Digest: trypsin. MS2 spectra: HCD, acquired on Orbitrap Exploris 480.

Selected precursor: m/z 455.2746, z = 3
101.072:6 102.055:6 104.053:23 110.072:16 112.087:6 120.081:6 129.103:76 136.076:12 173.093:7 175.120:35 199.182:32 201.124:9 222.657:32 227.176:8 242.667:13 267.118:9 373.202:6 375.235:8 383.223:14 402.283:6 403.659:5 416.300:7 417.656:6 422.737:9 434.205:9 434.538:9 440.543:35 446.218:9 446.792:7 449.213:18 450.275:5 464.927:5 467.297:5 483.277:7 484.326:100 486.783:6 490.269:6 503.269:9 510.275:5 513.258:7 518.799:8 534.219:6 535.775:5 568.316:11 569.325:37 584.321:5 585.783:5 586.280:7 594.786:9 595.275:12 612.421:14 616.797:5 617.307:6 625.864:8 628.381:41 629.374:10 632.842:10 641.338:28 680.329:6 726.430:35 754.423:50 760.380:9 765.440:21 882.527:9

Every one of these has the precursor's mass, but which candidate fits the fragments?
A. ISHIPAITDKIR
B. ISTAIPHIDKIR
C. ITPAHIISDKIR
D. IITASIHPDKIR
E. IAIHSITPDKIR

The answer is D. The b and y ion matches total 4 for A, 5 for B, 4 for C, 10 for D and 4 for E.

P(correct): 0.99
Ion assignments:
* 175.12 = y1
* 416.30 = y3
* 628.38 = y5
* 765.44 = y6
* 383.22 = y6^2
* 483.28 = y8^2
* 518.80 = y9^2
* 569.33 = y10^2
* 625.86 = y11^2
* 227.18 = b2
* 199.18 = a2
* 110.07 = imm. H
* 112.09 = imm. R-NH3
Likely also present: GRLEQGLKPVIR [z=3] - y4 484.33, b5 584.32, y5 612.42, b6 641.34, b7 754.42